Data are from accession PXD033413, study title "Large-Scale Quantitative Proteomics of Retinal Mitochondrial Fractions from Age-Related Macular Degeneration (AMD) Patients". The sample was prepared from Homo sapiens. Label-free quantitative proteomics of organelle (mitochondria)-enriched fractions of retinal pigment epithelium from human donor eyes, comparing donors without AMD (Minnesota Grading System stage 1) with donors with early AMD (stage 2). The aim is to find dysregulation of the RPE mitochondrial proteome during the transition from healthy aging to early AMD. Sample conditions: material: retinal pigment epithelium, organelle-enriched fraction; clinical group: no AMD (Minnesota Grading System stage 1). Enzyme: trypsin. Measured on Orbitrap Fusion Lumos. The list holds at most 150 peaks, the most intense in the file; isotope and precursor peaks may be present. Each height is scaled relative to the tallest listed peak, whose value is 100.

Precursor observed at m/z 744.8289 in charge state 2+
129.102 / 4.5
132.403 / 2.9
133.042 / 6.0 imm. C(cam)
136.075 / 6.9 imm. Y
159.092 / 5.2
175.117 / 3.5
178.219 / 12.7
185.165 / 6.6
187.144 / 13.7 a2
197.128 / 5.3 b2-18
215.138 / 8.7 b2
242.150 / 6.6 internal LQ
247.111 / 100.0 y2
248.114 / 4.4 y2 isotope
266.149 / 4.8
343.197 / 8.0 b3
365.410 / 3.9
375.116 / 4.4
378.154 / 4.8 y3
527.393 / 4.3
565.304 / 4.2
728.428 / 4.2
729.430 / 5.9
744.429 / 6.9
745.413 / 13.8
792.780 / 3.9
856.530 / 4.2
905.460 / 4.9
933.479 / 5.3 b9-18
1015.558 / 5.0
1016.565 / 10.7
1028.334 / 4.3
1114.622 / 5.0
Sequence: TLQLSGSTYC[+57.0215]MPM 70%; or anything else 30%
Neutral mass: 1487.643 Da